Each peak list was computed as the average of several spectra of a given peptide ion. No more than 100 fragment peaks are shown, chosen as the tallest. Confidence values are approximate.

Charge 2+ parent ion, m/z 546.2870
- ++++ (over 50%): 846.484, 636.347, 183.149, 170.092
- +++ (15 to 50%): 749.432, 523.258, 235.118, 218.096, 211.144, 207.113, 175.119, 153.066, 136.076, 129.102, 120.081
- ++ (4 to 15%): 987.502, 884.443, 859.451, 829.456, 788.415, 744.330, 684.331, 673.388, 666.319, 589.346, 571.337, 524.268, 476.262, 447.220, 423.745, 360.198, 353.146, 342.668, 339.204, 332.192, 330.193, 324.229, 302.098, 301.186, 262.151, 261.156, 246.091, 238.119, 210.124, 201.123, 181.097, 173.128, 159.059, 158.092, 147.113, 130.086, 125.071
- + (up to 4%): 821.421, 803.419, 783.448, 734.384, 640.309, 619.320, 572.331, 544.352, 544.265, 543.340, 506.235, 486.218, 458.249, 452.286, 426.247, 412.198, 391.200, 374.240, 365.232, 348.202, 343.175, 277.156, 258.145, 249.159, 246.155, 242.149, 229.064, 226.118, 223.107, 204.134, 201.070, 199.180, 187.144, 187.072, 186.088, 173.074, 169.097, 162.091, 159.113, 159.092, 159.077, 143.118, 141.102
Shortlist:
* NMPILYNAR 99%
Mods: none
Protein: Glyoxylate/hydroxypyruvate reductase B (ghrB, P37666)
Position in protein: 169-177
Taxon: Escherichia coli
Residues whose order the peaks leave open: N1-M2
Fragment matches:
136.076 → imm. Y
158.092 → y1-NH3
175.119 → y1
218.096 → a2
229.064 → b2-NH3
246.091 → b2
246.155 → y2
324.229 → int. PIL
343.175 → y3-NH3
360.198 → y3
391.200 → int. LYN
423.745 → y7++
506.235 → y4-NH3
523.258 → y4
524.268 → y4 iso1
619.320 → y5-NH3
636.347 → y5
749.432 → y6
829.456 → y7-NH3
846.484 → y7

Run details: The sample analysed here came from Escherichia coli. Frag. method: HCD.